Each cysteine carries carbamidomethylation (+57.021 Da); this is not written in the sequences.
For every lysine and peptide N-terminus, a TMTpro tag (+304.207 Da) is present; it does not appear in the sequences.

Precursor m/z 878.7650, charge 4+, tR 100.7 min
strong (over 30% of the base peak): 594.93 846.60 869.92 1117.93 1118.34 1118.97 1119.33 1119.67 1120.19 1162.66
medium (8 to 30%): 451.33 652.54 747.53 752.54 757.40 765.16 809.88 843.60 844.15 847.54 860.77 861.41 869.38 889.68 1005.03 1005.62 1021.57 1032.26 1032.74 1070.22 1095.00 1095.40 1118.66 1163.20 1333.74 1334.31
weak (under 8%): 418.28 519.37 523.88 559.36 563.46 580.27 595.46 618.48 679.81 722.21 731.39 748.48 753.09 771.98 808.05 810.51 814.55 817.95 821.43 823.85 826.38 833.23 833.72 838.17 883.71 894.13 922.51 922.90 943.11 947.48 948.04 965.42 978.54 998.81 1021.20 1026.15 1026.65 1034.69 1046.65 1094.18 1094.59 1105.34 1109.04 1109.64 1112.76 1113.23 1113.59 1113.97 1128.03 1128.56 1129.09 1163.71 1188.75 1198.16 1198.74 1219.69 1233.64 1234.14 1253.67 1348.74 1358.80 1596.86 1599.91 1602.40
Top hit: LTVEVPFEELKDSLDAAYKK (99%)
Formula: C137[13C]28H267N27[15N]8O46
Theoretical neutral mass: 3511.0332 Da
Precursor mass error: -0.6 ppm
Explained intensity: 30%
From protein: Trigger factor (tig, A0ABY3WR90)
Organism: Streptomyces formicae
Order not fixed by the main ion series: P6-E8, K11-D12, S13-L14
Peak assignments: {"b1": 418.28, "y1": 451.33, "b2": 519.37, "y5^2+": 594.93, "b3": 618.48, "y6^2+": 652.54, "b4": 747.53, "b4 isotope": 748.48, "y8^2+": 752.54, "y12^3+": 765.16, "b5": 846.60, "b5 isotope": 847.54, "y2": 883.71, "y15^3+": 889.68, "b12^2+": 1005.03, "b19^3+": 1021.57, "y10^2+": 1026.15, "y19^3+": 1032.74, "y3": 1046.65, "b14^2+": 1105.34, "y4": 1117.93, "b15^2+": 1162.66, "y5": 1188.75, "b8": 1219.69, "y15^2+": 1333.74, "b9": 1348.74}

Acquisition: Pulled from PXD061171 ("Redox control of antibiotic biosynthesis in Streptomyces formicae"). Species sampled: Streptomyces formicae. Cleavage enzyme: trypsin. The instrument in this experiment was Orbitrap Eclipse; ions were fragmented by CID. The fragment scans are low resolution (about ±0.5 m/z).